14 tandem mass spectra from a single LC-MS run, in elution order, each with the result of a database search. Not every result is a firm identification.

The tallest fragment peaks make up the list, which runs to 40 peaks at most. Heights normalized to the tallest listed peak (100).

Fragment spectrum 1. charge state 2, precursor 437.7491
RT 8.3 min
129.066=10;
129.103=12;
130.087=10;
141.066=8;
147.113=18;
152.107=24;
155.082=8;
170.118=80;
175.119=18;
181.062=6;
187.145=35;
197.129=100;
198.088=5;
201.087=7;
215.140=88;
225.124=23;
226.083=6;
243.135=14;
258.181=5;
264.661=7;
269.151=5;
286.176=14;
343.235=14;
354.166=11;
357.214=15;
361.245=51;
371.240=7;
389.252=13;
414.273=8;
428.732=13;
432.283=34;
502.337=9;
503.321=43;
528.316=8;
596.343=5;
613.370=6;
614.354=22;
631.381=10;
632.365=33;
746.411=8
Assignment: ELEAAK(+86.04)K
How sure: probable, 90%
Modified residues: hydroxyisobutyrylation on K6
Marked peaks: a2 (215.140) | y2 (361.245) | y4 (503.321) | y3 (432.283) | y5 (632.365) | b2-H2O (225.124) | y5-H2O (614.354) | y1 (147.113) | internal AAK(+86.04) (357.214) | y2-H2O (343.235) | internal AK(+86.04) (286.176) | b2 (243.135) | y1-H2O (129.103) | b3-H2O (354.166) | y1-NH3 (130.087) | y3-H2O (414.273) | internal EA (201.087) | internal AK(+86.04)-CO (258.181)

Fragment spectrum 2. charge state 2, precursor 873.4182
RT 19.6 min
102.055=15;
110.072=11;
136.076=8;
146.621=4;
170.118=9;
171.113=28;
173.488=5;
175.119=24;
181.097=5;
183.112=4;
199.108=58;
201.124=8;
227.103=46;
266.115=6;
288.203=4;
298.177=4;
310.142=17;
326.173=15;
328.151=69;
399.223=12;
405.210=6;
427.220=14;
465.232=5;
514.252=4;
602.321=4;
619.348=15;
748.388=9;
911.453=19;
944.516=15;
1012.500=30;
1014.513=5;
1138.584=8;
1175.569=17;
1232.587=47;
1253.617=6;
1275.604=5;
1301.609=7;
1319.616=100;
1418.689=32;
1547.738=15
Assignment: TPEVSGYTYEK(+86.04)TER
How sure: probable, 90%
Modified residues: hydroxyisobutyrylation on K11
Marked peaks: y10 (1319.616) | b3 (328.151) | b2 (199.108) | y9 (1232.587) | internal PE (227.103) | y11 (1418.689) | y7 (1012.500) | a2 (171.113) | y1 (175.119) | y6 (911.453) | y8 (1175.569) | b3-H2O (310.142) | internal PEV (326.173) | y12 (1547.738) | y4 (619.348) | imm(E) (102.055) | b4 (427.220) | a4 (399.223) | y5 (748.388) | imm(Y) (136.076) | y10-H2O (1301.609) | y3 (405.210) | b2-H2O (181.097) | y4-NH3 (602.321) | b5 (514.252)

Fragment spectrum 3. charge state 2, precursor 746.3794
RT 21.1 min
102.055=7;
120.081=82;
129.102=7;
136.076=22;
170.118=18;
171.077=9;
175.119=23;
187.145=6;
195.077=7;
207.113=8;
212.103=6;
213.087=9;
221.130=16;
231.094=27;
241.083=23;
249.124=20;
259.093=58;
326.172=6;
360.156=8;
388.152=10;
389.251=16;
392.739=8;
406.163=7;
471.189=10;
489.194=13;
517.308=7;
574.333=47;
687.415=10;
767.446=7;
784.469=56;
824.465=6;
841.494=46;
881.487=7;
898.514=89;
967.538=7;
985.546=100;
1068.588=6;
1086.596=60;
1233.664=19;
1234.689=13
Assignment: EEFTSGGPLGQK(+86.04)R
How sure: probable, 90%
Modified residues: hydroxyisobutyrylation on K12
Marked peaks: y9 (985.546) | y8 (898.514) | imm(F) (120.081) | y10 (1086.596) | b2 (259.093) | y6 (784.469) | y4 (574.333) | y7 (841.494) | b2-H2O (241.083) | y1 (175.119) | internal FT (249.124) | y11 (1233.664) | internal FT-CO (221.130) | y2 (389.251) | b4-H2O (489.194) | y5 (687.415) | b3-H2O (388.152) | y6 2+ (392.739) | y8-NH3 (881.487) | a1 (102.055) | y6-NH3 (767.446) | y9-H2O (967.538) | b3 (406.163) | y3 (517.308) | y7-NH3 (824.465) | internal GGP (212.103) | y10-H2O (1068.588)

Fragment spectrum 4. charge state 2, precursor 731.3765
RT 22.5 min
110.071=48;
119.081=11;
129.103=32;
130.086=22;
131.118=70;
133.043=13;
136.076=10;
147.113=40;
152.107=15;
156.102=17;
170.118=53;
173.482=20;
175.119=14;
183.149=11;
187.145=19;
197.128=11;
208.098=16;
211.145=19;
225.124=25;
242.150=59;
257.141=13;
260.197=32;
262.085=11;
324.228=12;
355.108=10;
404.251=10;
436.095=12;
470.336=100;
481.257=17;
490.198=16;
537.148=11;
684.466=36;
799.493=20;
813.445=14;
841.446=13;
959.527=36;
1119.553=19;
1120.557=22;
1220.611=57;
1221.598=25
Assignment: LQTC(+57.02)C(+57.02)DK(+86.04)PLLK
How sure: probable, 90%
Modified residues: carbamidomethylation on C4, carbamidomethylation on C5 and hydroxyisobutyrylation on K7
Marked peaks: y4 (470.336) | b2 (242.150) | y9 (1220.611) | y1 (147.113) | y7 (959.527) | y5 (684.466) | y2 (260.197) | y1-H2O (129.103) | b2-NH3 (225.124) | y1-NH3 (130.086) | y8 isotope (1120.557) | y6 (799.493) | y8 (1119.553) | internal PL (211.145) | internal C(+57.02)DK(+86.04) (490.198) | imm(C(cam)) (133.043) | internal C(+57.02)C(+57.02)D (436.095) | internal PLL (324.228) | internal TC(+57.02) (262.085) | internal PL-CO (183.149)

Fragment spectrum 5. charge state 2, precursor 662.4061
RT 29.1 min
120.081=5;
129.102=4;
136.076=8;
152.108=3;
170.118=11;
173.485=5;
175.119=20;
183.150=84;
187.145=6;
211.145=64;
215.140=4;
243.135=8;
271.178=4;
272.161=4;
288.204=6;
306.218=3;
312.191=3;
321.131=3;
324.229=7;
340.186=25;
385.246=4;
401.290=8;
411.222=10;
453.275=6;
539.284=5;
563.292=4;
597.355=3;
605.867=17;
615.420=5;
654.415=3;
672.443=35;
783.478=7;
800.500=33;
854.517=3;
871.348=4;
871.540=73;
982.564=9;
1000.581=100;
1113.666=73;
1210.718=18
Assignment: LPLEAQGK(+86.04)LIR
How sure: probable, 90%
Modified residues: hydroxyisobutyrylation on K8
Marked peaks: y8 (1000.581) | a2 (183.150) | y7 (871.540) | y9 (1113.666) | b2 (211.145) | y5 (672.443) | y6 (800.500) | internal PLE (340.186) | y1 (175.119) | y10 (1210.718) | y10 2+ (605.867) | internal PLEA (411.222) | y8-H2O (982.564) | internal LE (243.135) | y3 (401.290) | y6-NH3 (783.478) | b3 (324.229) | b4 (453.275) | y2 (288.204) | y4 (615.420) | internal PLEAQ (539.284) | internal LE-CO (215.140) | internal GK(+86.04) (272.161) | internal GK(+86.04)L (385.246) | y2-NH3 (271.178) | b3-H2O (306.218) | y10-NH3 2+ (597.355) | y7-NH3 (854.517)

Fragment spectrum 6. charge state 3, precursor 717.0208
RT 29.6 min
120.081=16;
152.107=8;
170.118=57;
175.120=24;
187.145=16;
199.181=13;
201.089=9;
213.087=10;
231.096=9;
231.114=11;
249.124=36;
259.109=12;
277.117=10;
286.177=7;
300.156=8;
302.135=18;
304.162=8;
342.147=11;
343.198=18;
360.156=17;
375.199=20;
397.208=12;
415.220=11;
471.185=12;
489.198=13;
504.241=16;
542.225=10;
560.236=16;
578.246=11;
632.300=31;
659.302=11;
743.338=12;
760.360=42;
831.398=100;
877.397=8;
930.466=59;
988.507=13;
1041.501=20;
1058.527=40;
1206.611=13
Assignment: EFTEAVEAK(+86.04)QVAQQEAER
How sure: probable, 90%
Modified residues: hydroxyisobutyrylation on K9
Marked peaks: y7 (831.398) | y8 (930.466) | y6 (760.360) | y9 (1058.527) | a2 (249.124) | y5 (632.300) | y1 (175.120) | y9-NH3 (1041.501) | y3 (375.199) | internal K(+86.04)Q (343.198) | internal TEA (302.135) | b3-H2O (360.156) | imm(F) (120.081) | y4 (504.241) | b5-H2O (560.236) | b4-H2O (489.198) | y6-NH3 (743.338) | b2-H2O (259.109) | internal EAK(+86.04)-H2O (397.208) | b5 (578.246) | b6-H2O (659.302) | internal EAK(+86.04) (415.220) | b2 (277.117) | internal TE-H2O (213.087) | internal TE (231.096) | internal EA (201.089) | y2 (304.162) | internal EAV (300.156) | b8 (877.397) | internal AK(+86.04) (286.177)

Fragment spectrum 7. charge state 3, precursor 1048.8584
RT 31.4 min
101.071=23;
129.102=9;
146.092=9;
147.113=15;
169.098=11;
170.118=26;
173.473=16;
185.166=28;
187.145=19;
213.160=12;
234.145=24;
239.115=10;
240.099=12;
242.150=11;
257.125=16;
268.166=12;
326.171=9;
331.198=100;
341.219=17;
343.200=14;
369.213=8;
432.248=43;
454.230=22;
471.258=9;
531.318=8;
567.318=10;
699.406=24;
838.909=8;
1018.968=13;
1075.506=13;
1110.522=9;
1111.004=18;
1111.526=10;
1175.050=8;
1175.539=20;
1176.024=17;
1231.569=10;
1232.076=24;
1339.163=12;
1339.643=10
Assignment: VLQQK(+86.04)LEAIEDDSGRETDSSSAPAVTPSK
How sure: uncertain, 40%
Marked peaks: y3 (331.198) | y4 (432.248) | a2 (185.166) | y7 (699.406) | y2 (234.145) | y24 2+ isotope (1232.076) | imm(Q) (101.071) | b3 (341.219) | internal QQ (257.125) | y1 (147.113) | internal QK(+86.04) (343.200) | internal PAV (268.166) | b2 (213.160) | internal LQ (242.150) | internal AP (169.098) | y24 2+ (1231.569) | y1-H2O (129.102) | y22 2+ (1110.522) | internal QQK(+86.04) (471.258) | y23 2+ (1175.050) | y5 (531.318) | internal PAVT (369.213) | y17 2+ (838.909)

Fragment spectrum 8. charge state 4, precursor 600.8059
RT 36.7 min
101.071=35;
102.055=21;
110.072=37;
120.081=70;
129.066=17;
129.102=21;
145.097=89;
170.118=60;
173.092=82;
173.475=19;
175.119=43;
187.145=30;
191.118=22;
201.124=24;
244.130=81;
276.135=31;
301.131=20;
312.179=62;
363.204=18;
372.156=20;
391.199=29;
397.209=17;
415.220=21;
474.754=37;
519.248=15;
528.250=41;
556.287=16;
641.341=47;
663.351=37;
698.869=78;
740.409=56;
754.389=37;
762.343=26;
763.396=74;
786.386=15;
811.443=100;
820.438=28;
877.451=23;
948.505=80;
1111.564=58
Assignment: TAAFQQDLEAK(+86.04)YHAVISEHR
How sure: probable, 90%
Modified residues: hydroxyisobutyrylation on K11
Marked peaks: y7 (811.443) | a2 (145.097) | b2 (173.092) | b3 (244.130) | y8 (948.505) | y11 2+ (698.869) | y12 2+ (763.396) | imm(F) (120.081) | y2 (312.179) | y9 (1111.564) | y6 (740.409) | y5 (641.341) | y1 (175.119) | y4 (528.250) | y8 2+ (474.754) | y10 2+ (663.351) | imm(H) (110.072) | y12-H2O 2+ (754.389) | imm(Q) (101.071) | internal FQ (276.135) | b4 (391.199) | b7 (762.343) | internal IS (201.124) | y14 2+ (877.451) | internal EAK(+86.04) (415.220) | imm(E) (102.055) | internal YH (301.131) | a4 (363.204) | internal EAK(+86.04)-H2O (397.209) | y9 2+ (556.287) | b13-H2O 2+ (786.386)

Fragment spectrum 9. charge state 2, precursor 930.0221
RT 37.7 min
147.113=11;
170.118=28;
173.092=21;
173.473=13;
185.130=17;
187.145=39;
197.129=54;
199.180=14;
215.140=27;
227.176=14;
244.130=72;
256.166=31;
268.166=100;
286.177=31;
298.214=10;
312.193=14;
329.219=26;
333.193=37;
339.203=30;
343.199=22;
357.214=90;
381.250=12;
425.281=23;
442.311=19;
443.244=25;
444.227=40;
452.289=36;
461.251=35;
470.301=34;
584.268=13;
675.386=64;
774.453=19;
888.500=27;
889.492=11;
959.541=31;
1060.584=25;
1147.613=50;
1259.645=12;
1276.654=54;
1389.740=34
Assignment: LTAALLESTANVK(+86.04)QWK
How sure: probable, 90%
Modified residues: hydroxyisobutyrylation on K13
Marked peaks: b3-H2O (268.166) | b4 (357.214) | internal TAA (244.130) | y4 (675.386) | b2-H2O (197.129) | y10 (1276.654) | y9 (1147.613) | y3-NH3 (444.227) | a2 (187.145) | y2 (333.193) | b5-H2O (452.289) | y3 (461.251) | y11 (1389.740) | b5 (470.301) | b3 (286.177) | internal AAL (256.166) | y7 (959.541) | b4-H2O (339.203) | y6 (888.500) | b2 (215.140) | a4 (329.219) | y8 (1060.584) | y3-H2O (443.244) | internal K(+86.04)Q (343.199) | internal TA (173.092) | y5 (774.453) | internal AL (185.130) | internal LL-CO (199.180) | internal LL (227.176) | y1 (147.113) | internal ALL (298.214)

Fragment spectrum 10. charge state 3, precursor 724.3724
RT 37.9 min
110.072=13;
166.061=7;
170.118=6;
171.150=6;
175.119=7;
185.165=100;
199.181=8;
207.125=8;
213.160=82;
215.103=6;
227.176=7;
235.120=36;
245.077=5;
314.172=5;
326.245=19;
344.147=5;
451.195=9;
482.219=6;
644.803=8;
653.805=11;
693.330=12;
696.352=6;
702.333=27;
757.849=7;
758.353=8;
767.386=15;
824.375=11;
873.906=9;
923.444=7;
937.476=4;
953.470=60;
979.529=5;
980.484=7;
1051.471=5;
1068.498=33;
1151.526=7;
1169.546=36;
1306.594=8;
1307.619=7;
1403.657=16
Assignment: VLLVVDEPHTDWAK(+86.04)C(+57.02)FR
How sure: probable, 90%
Modified residues: hydroxyisobutyrylation on K14 and carbamidomethylation on C15
Marked peaks: a2 (185.165) | b2 (213.160) | y6 (953.470) | internal PH (235.120) | y8 (1169.546) | y7 (1068.498) | y10 2+ (702.333) | b3 (326.245) | y10 (1403.657) | y5 (767.386) | imm(H) (110.072) | y10-H2O 2+ (693.330) | y9 2+ (653.805) | y12 2+ (824.375) | y13 2+ (873.906) | internal PHTD (451.195) | y9-H2O 2+ (644.803) | internal PH-CO (207.125) | internal LL-CO (199.181) | y9 (1306.594) | y11-H2O 2+ isotope (758.353) | y1 (175.119) | y8-H2O (1151.526) | y14 2+ (923.444) | y11-H2O 2+ (757.849) | internal LL (227.176) | y3 (482.219) | internal VD (215.103) | y4 (696.352) | y7-NH3 (1051.471) | internal VDE (344.147) | internal DE (245.077) | internal VVD (314.172)

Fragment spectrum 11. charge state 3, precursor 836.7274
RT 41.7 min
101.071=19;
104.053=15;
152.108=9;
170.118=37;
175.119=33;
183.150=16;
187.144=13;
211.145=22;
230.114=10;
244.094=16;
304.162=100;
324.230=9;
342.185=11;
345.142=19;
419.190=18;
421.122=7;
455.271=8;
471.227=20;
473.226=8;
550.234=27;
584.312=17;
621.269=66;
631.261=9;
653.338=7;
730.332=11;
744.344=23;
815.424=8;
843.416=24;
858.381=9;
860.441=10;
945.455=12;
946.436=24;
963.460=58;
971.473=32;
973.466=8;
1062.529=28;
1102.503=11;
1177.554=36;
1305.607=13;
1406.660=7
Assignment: LPLMEC(+57.02)VQMTQDVQK(+86.04)AMDER
How sure: probable, 90%
Modified residues: carbamidomethylation on C6 and hydroxyisobutyrylation on K15
Marked peaks: y2 (304.162) | y5 (621.269) | y7 (963.460) | y9 (1177.554) | y1 (175.119) | b8 (971.473) | y8 (1062.529) | y4 (550.234) | y7-NH3 (946.436) | b7 (843.416) | b6 (744.344) | b2 (211.145) | internal PLME (471.227) | internal TQD (345.142) | imm(Q) (101.071) | y3 (419.190) | b5 (584.312) | internal QD (244.094) | a2 (183.150) | imm(M) (104.053) | y10 (1305.607) | y7-H2O (945.455) | internal PLMEC(+57.02)V (730.332) | internal PLM (342.185) | internal TQ (230.114) | b3 (324.230) | internal PLMEC(+57.02) (631.261) | a7 (815.424) | y7-H2O 2+ (473.226) | b4 (455.271) | y11 (1406.660) | internal MEC(+57.02) (421.122)

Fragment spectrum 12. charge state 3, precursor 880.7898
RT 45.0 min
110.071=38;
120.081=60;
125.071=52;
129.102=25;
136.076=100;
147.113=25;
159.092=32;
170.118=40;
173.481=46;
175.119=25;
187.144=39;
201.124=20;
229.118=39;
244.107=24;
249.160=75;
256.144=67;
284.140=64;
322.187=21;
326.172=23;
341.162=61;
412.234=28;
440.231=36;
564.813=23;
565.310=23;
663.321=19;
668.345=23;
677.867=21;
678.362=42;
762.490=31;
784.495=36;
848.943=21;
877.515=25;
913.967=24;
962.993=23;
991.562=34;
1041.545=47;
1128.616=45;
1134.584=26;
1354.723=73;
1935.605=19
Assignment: LYPWGVVEVENPEHNDFLK(+86.04)LR
How sure: outside chance, 35%
Marked peaks: imm(Y) (136.076) | a2 (249.160) | y10 (1354.723) | internal PW-CO (256.144) | internal PW (284.140) | internal PWG (341.162) | imm(F) (120.081) | y8 (1128.616) | internal VE (229.118) | imm(H) (110.071) | internal PWGV (440.231) | y7 (991.562) | imm(W) (159.092) | y5 (762.490) | y6 (877.515) | y1 (175.119) | internal WG (244.107) | y15 2+ (962.993) | internal PWGVVE (668.345) | y8 2+ isotope (565.310) | y8 2+ (564.813) | y13 2+ (848.943) | y10 2+ (677.867) | internal VE-CO (201.124)

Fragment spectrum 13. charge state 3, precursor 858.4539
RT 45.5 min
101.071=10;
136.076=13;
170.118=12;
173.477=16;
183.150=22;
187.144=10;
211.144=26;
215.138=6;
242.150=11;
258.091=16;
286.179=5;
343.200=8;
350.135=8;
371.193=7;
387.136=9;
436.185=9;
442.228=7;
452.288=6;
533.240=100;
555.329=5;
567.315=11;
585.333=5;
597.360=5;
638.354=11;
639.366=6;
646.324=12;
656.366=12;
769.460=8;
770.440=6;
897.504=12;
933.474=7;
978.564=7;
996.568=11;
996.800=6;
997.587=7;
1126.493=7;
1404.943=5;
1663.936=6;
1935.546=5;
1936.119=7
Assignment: ELQK(+86.04)AIGAVPLIQGEYMIPC(+57.02)EK
How sure: uncertain, 40%
Marked peaks: y4 (533.240) | internal PL (211.144) | internal PL-CO (183.150) | internal PC(+57.02) (258.091) | imm(Y) (136.076) | y5 (646.324) | b8 (897.504) | b5 (656.366) | b5-H2O (638.354) | b4-H2O (567.315) | internal LQ (242.150) | b9 (996.568) | imm(Q) (101.071) | internal PC(+57.02)E (387.136) | y3 (436.185) | internal GEY (350.135) | a3 (343.200) | b6 (769.460) | b3 (371.193) | b9-H2O (978.564) | y9 (1126.493) | internal PLIQ (452.288) | a2 (215.138) | internal K(+86.04)A (286.179) | b4 (585.333)

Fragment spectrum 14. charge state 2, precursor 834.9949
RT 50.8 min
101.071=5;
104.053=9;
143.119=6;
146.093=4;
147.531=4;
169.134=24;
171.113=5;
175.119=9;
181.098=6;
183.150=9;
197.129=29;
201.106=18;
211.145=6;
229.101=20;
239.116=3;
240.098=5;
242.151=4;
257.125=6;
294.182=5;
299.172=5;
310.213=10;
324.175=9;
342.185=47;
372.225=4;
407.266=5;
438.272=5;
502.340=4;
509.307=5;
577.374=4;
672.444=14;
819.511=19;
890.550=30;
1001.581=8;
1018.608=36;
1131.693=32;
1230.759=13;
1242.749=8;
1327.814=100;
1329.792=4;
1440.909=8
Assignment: MPIPVIQAFGILK(+86.04)R
How sure: probable, 90%
Modified residues: hydroxyisobutyrylation on K13
Marked peaks: y11 (1327.814) | b3 (342.185) | y8 (1018.608) | y9 (1131.693) | y7 (890.550) | internal PV (197.129) | internal PV-CO (169.134) | b2 (229.101) | y6 (819.511) | a2 (201.106) | y5 (672.444) | y10 (1230.759) | internal IPV (310.213) | b3-H2O (324.175) | imm(M) (104.053) | y1 (175.119) | internal PI-CO (183.150) | y8-NH3 (1001.581) | y12 (1440.909) | internal PI (211.145) | internal GI-CO (143.119) | internal PVIQ (438.272) | internal PIPV (407.266) | internal GI (171.113) | imm(Q) (101.071) | internal PVIQA (509.307) | y3 (502.340) | internal IQ (242.151) | y2-NH3 (372.225)

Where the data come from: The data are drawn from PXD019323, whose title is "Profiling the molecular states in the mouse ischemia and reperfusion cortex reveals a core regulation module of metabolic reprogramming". This sample is of Mus musculus origin. The study examines how lactate accumulating during the ischemia stage of ischemic stroke affects brain injury through protein lysine lactylation. Label-free proteome and lactylproteome profiling compared mouse ischemic cortex from sham mice, mice after 6 h ischemia, and mice after 1.5 h ischemia plus 24 h reperfusion, with three replicates per group. For digestion, trypsin was used. Fragmentation: HCD; instrument: Q Exactive Plus.